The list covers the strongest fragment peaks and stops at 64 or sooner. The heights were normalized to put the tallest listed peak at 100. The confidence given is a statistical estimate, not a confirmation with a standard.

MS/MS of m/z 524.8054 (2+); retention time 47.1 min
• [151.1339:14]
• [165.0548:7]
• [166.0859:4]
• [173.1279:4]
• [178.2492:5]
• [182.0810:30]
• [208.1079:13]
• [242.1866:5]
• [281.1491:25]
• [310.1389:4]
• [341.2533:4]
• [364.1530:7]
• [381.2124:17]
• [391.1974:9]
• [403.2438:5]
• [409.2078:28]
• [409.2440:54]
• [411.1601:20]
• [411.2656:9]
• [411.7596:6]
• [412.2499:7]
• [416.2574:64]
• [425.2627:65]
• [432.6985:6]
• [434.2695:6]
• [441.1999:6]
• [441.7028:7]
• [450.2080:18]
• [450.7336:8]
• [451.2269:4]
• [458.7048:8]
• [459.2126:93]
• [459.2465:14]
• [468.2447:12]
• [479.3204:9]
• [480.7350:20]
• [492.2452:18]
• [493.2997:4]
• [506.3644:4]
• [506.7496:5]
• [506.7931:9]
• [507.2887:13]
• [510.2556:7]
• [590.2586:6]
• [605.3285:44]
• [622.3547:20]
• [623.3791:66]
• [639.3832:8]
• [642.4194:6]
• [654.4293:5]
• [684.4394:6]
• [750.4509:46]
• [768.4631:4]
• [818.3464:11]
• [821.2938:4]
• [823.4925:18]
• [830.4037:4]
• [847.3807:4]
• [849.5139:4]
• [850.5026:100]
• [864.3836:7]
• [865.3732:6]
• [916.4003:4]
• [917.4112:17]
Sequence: QPTVTIKVY 0.99
Formula: C49H81N11O14
Matched intensity: 48%
Bond coverage: 5 of 8
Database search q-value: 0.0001
From protein: Endoplasmic reticulum chaperone BiP (HSPA5, P11021)
Precursor neutral mass: 1047.596 Da
Order taken from the database: Q1-P2, T3-V4, T5-I6
Identified fragments:
182.0810 y1
281.1491 y2
409.2440 y3
623.3791 y5
823.4925 y7
412.2499 y7²⁺
768.4631 b7
434.2695 b8²⁺
403.2438 y7-H2O²⁺
208.1079 b2-H2O
310.1389 b3-NH3
409.2078 b4-NH3
510.2556 b5-NH3
622.3547 b6-H2O
750.4509 b7-H2O
849.5139 b8-H2O
850.5026 b8-NH3
425.2627 b8-H2O²⁺
242.1866 int. IK
341.2533 int. IKV

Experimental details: The sample originates from Homo sapiens. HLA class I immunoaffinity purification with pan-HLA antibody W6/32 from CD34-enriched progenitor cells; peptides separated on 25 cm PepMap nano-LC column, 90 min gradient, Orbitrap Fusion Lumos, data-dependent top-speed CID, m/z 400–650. The sample: material: CD34-enriched hematopoietic progenitor cells from mobilized blood; clinical group: benign (no hematological malignancy); extract: HLA class I peptides (W6/32 immunoaffinity); method: nano-LC-MS/MS, Orbitrap Fusion Lumos, CID, positive. No enzymatic digestion preceded the measurement of these peptides. Precursors were fragmented using CID.